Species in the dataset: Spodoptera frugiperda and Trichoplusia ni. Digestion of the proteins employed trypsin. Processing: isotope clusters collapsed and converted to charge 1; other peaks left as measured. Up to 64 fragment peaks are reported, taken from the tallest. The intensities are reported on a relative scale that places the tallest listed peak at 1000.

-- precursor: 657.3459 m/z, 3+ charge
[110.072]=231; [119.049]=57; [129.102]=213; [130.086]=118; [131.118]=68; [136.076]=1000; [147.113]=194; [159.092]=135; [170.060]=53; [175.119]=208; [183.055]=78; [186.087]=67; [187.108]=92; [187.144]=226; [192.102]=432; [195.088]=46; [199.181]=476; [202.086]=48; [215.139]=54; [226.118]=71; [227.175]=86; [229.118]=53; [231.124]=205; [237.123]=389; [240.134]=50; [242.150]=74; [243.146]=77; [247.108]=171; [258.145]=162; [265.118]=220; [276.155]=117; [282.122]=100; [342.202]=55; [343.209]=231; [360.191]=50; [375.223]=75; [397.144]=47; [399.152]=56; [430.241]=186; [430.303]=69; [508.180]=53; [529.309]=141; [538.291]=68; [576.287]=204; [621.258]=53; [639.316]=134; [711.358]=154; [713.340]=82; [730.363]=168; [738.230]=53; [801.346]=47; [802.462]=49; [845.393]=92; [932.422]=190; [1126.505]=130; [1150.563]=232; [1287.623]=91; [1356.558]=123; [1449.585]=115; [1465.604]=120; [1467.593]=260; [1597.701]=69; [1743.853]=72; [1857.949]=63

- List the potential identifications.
  IIDVNKHPDADTLYVEK
Match confidence: 0.99

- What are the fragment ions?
  147.113 (y_1), 276.155 (y_2), 375.223 (y_3), 538.291 (y_4), 1150.563 (y_10), 1287.623 (y_11), 1743.853 (y_15), 227.175 (b_2), 342.202 (b_3), 129.102 (y_1-H2O), 130.086 (y_1-NH3), 258.145 (y_2-H2O), 802.462 (b_7-H2O), 199.181 (a_2), 399.152 (int(PDAD)), 110.072 (imm. H), 136.076 (imm. Y)

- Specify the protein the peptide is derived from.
  Aminoacyl tRNA synthase complex-interacting multifunctional protein 1 (LOC118276250, A0A2H1VUF5, Spodoptera frugiperda), residues 145 to 161.

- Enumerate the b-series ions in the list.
  b2 and b3.

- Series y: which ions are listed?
  y1, y2, y3, y4, y10, y11 and y15.

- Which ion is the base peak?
  mz=136.076; ion=imm. Y; description=the immonium ion of tyrosine